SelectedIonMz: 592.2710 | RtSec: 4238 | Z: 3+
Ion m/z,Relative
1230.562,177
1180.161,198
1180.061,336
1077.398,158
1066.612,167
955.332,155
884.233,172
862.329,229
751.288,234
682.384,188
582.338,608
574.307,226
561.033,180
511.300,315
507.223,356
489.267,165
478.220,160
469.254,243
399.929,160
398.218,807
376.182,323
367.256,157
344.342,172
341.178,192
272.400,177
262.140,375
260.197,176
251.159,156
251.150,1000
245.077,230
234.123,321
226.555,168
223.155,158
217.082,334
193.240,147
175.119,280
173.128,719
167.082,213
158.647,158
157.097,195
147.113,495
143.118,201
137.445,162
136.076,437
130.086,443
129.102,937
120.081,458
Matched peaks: 251.150: b2, 129.102: y1-H2O, 398.218: b3, 582.338: b5, 147.113: y1, 120.081: immonium F, 130.086: y1-NH3, 262.140: y2, 507.223: y4, 217.082: internal SE, 376.182: y3, 511.300: b4, 469.254: internal HFLA, 751.288: y6, 245.077: internal ED, 862.329: y7-H2O, 223.155: a2
Top candidate: LHFLAPSEEDEMNDK, 0.99
Molecular formula: C76H115N19O28S | Mass error: +1.8 ppm | Bonds covered: 9 of 14 | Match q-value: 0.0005 | Source protein: Prolyl 3-hydroxylase OGFOD1 (OGFOD1, Q8N543) | Organism: Homo sapiens | Observed mass: 1773.791 Da

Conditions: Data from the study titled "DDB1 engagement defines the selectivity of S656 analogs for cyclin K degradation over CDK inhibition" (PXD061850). The specimen is from Homo sapiens. Experimental condition: strain: OCI-AML5; material: cells. Proteolytic enzyme: trypsin. MS/MS on Q Exactive HF, fragmentation by HCD.